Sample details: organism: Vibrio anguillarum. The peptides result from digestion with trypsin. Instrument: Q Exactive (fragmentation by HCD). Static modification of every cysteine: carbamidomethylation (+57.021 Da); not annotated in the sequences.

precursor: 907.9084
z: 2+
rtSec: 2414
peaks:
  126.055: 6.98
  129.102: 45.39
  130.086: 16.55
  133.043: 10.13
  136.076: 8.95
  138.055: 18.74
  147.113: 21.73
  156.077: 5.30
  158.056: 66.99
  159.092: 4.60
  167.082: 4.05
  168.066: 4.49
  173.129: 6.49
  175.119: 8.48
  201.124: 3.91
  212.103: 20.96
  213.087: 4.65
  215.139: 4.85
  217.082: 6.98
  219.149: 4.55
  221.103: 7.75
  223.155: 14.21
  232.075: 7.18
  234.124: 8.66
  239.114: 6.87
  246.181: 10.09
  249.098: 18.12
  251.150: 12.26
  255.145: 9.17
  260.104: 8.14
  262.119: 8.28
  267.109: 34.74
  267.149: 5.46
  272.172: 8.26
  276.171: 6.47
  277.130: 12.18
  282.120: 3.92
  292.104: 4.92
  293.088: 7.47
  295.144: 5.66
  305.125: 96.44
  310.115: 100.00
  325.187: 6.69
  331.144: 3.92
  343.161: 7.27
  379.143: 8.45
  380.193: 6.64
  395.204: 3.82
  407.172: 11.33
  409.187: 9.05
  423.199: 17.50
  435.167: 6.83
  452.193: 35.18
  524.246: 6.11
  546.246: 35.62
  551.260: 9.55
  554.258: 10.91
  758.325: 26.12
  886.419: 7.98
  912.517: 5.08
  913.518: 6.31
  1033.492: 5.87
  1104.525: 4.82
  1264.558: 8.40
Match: (+43.01)-NFFVCAFKPDGGCPR
Match confidence: 85%
Mods: carbamylation on the N-terminus | Molecular formula: C80H115N23O22S2 | Theoretical neutral mass: 1813.8028 Da | Observed mass: 1813.802 Da
Peak identities:
- 175.119: y1
- 272.172: y2
- 546.246: y5
- 758.325: y7
- 886.419: y8
- 1033.492: y9
- 1104.525: y10
- 1264.558: y11
- 158.056: b1
- 305.125: b2
- 452.193: b3
- 551.260: b4
- 255.145: y2-NH3
- 435.167: b3-NH3
- 277.130: a2
- 331.144: VCA internal
- 379.143: CAF internal
- 407.172: FVC internal
- 133.043: Imm-C(cam)